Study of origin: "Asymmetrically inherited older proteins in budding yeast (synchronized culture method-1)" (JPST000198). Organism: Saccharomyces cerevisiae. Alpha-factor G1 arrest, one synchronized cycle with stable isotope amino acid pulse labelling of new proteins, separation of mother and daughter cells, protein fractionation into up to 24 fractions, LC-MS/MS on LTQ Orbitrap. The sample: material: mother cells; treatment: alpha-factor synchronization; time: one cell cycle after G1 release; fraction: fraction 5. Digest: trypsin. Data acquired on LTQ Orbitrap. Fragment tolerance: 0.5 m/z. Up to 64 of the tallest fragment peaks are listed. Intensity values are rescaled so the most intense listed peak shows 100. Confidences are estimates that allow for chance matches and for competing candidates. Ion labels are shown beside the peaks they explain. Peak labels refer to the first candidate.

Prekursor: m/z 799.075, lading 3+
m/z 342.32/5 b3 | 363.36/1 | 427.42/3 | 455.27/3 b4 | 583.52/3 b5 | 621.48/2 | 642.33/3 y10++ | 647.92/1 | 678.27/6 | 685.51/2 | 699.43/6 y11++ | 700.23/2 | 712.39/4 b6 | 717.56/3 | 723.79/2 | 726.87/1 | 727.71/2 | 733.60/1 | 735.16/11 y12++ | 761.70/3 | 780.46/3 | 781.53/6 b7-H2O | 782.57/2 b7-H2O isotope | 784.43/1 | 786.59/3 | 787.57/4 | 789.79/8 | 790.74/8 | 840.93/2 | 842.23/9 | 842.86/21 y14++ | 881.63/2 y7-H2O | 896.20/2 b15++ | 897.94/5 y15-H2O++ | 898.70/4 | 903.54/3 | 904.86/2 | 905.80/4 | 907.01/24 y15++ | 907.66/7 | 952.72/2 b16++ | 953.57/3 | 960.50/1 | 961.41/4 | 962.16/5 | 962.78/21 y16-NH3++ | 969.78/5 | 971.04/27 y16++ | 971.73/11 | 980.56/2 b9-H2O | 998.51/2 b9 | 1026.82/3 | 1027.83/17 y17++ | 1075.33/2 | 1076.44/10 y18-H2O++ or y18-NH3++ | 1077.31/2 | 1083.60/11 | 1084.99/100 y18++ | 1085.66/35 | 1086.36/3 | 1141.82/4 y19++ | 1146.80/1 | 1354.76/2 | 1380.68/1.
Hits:
* IIDIQESQANC[Carbamidomethyl]SHFFIEPLK[Label:13C(6)]	confident, 99%
Formula: C101[13C]6H165N27O33S | Monoisotopic mass: 2394.1985 Da | Matched intensity: 62% | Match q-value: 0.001 | Source protein: Tyrosine-protein phosphatase YVH1 (YVH1, Q02256) | Location: 270-289 | Protein's organism: Saccharomyces cerevisiae | Neutral mass: 2394.203 Da | Residues the ladder does not order: S7-Q8, C11-F15, E17-K20